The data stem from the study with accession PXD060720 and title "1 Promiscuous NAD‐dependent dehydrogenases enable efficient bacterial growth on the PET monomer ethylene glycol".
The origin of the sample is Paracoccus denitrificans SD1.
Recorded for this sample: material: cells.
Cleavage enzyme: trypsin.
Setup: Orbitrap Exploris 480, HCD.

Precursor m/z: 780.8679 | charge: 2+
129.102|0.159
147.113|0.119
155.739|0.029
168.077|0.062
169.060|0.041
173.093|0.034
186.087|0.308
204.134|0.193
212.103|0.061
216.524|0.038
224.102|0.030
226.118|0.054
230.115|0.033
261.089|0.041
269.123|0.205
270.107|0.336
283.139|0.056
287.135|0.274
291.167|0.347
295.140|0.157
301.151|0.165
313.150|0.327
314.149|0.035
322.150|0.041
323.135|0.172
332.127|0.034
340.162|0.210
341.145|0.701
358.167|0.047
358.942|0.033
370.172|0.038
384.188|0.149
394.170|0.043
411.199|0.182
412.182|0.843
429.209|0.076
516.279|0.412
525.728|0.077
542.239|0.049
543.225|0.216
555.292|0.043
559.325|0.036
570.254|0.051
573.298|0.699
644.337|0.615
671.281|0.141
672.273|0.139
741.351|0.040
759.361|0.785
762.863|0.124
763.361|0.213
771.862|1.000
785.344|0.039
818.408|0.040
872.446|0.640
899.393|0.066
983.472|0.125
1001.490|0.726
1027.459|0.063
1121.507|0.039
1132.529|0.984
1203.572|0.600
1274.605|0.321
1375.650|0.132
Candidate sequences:
- QGTAAMELDAGPQSGK, 99%
Molecular formula: C63H105N19O25S
Matched intensity: 91%
Bonds covered: 13 of 15
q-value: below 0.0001
Source protein: ABC transporter related protein (Pden_3652, A1B875)
Taxon: Paracoccus denitrificans
Peak annotations: 129.102 (y1-H2O) | 147.113 (y1) | 168.077 (b2-H2O) | 169.060 (b2-NH3) | 173.093 (internal TA) | 186.087 (b2) | 204.134 (y2) | 212.103 (internal GTA-H2O) | 226.118 (internal PQ) | 230.115 (internal GTA) | 261.089 (internal ME) | 269.123 (b3-H2O) | 270.107 (b3-NH3) | 283.139 (internal GPQ) | 287.135 (b3) | 291.167 (y3) | 295.140 (internal PQS-H2O) | 301.151 (internal GTAA) | 313.150 (internal PQS) | 332.127 (internal AME) | 340.162 (b4-H2O) | 341.145 (b4-NH3) | 370.172 (internal GPQS) | 411.199 (b5-H2O) | 412.182 (b5-NH3) | 429.209 (b5) | 516.279 (y5) | 542.239 (b6-H2O) | 543.225 (b6-NH3) | 555.292 (y6-H2O) | 573.298 (y6) | 644.337 (y7) | 671.281 (b7-H2O) | 741.351 (y8-H2O) | 759.361 (y8) | 771.862 (parent-H2O^2) | 785.344 (b8-NH3) | 872.446 (y9) | 899.393 (b9-H2O) | 983.472 (y10-H2O) | 1001.490 (y10) | 1027.459 (b11-H2O) | 1132.529 (y11) | 1203.572 (y12) | 1274.605 (y13) | 1375.650 (y14)